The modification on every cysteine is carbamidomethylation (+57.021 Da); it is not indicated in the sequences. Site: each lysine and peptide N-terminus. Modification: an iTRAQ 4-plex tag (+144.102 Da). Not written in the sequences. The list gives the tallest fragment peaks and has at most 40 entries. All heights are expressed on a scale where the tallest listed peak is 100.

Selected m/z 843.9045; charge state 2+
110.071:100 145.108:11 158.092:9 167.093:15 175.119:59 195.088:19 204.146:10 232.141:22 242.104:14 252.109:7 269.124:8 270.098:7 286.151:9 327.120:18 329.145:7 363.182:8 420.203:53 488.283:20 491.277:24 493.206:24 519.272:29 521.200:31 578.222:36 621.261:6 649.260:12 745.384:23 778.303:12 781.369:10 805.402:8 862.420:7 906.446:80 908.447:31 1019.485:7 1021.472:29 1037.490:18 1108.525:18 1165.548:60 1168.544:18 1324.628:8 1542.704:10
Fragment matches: 906.45 [y8], 175.12 [y1], 420.20 [b3], 1021.47 [y9], 519.27 [b4], 491.28 [a4], 232.14 [b1], 1168.54 [y10], 145.11 [intact tag], 204.15 [a1], 781.37 [b6], 286.15 [y2-NH3], 158.09 [y1-NH3], 363.18 [b2], 805.40 [y7], 1324.63 [y12]
Peptide matches:
1) SMGVFN[Deamidated]TSMGNLQR (99%)
PTMs: deamidation on N6 | Calculated monoisotopic mass: 1685.7987 Da | Error: -2.5 ppm | Bonds covered: 8 of 13 | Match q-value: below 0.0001 | Protein match: Golgi-associated RAB2B interactor protein 3 (Garin3, Q5STT6) | Taxon: Mus musculus | Neutral mass: 1685.794 Da

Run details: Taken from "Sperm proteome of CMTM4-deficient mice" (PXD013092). The sample analysed here came from Mus musculus. Experimental condition: material: sperm; itraq mix: Cmtm4 knockout and wild type. Digestion was done with trypsin. The data come from Q Exactive.